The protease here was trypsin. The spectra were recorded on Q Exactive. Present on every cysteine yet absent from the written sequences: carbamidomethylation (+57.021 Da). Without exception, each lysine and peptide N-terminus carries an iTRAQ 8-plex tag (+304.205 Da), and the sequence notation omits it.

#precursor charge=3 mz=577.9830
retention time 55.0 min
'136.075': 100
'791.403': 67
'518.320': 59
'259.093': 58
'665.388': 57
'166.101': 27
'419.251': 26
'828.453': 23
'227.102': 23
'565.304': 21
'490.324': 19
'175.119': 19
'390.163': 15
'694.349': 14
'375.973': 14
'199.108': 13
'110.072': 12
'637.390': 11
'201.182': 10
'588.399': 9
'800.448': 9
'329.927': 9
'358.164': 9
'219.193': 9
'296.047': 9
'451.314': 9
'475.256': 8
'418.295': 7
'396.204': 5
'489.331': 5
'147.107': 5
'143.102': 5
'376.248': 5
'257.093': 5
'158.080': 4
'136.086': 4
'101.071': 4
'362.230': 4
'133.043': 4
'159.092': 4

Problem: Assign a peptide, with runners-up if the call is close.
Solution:
* GGVFYIPEYLNR | 99%

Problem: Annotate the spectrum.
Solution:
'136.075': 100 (imm(Y))
'791.403': 67 (y6+)
'518.320': 59 (b3+)
'259.093': 58 (?)
'665.388': 57 (b4+)
'166.101': 27 (?)
'419.251': 26 (b2+)
'828.453': 23 (b5+)
'227.102': 23 (int PE)
'565.304': 21 (y4+)
'490.324': 19 (a3+)
'175.119': 19 (y1+)
'390.163': 15 (int PEY)
'694.349': 14 (y5+)
'375.973': 14 (?)
'199.108': 13 (int PE-CO)
'110.072': 12 (?)
'637.390': 11 (a4+)
'201.182': 10 (?)
'588.399': 9 (?)
'800.448': 9 (?)
'329.927': 9 (?)
'358.164': 9 (?)
'219.193': 9 (?)
'296.047': 9 (?)
'451.314': 9 (?)
'475.256': 8 (?)
'418.295': 7 (?)
'396.204': 5 (y6++)
'489.331': 5 (?)
'147.107': 5 (?)
'143.102': 5 (?)
'376.248': 5 (?)
'257.093': 5 (?)
'158.080': 4 (?)
'136.086': 4 (?)
'101.071': 4 (?)
'362.230': 4 (b1+)
'133.043': 4 (?)
'159.092': 4 (?)

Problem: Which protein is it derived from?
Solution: 5'-AMP-activated protein kinase catalytic subunit alpha-2 (A0A515J4J2), residues 228 to 239.